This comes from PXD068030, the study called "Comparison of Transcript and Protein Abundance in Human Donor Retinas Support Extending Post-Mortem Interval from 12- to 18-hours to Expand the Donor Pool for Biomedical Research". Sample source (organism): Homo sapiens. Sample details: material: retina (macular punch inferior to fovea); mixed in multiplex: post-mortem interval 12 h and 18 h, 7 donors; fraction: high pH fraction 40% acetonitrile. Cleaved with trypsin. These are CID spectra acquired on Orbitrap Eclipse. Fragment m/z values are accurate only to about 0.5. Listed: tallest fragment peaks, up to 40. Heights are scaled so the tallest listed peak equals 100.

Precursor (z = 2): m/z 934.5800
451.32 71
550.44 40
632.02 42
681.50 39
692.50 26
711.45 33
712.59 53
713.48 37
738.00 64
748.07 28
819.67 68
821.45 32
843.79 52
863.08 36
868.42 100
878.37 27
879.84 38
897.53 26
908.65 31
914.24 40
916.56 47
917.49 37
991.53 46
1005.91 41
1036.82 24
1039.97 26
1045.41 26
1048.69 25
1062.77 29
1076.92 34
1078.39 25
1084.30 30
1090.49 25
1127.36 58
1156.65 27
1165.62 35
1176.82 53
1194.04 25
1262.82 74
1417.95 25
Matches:
#1 [TMTpro]-IIQFIQEQLK[TMTpro]	low
Peak assignments:
451.32 71 y1
550.44 40 ?
632.02 42 ?
681.50 39 ?
692.50 26 y3
711.45 33 ?
712.59 53 ?
713.48 37 ?
738.00 64 ?
748.07 28 ?
819.67 68 ?
821.45 32 y4
843.79 52 ?
863.08 36 ?
868.42 100 ?
878.37 27 ?
879.84 38 ?
897.53 26 ?
908.65 31 ?
914.24 40 ?
916.56 47 ?
917.49 37 ?
991.53 46 ?
1005.91 41 ?
1036.82 24 ?
1039.97 26 ?
1045.41 26 ?
1048.69 25 ?
1062.77 29 y6
1076.92 34 ?
1078.39 25 ?
1084.30 30 ?
1090.49 25 ?
1127.36 58 ?
1156.65 27 ?
1165.62 35 ?
1176.82 53 b7
1194.04 25 ?
1262.82 74 ?
1417.95 25 b9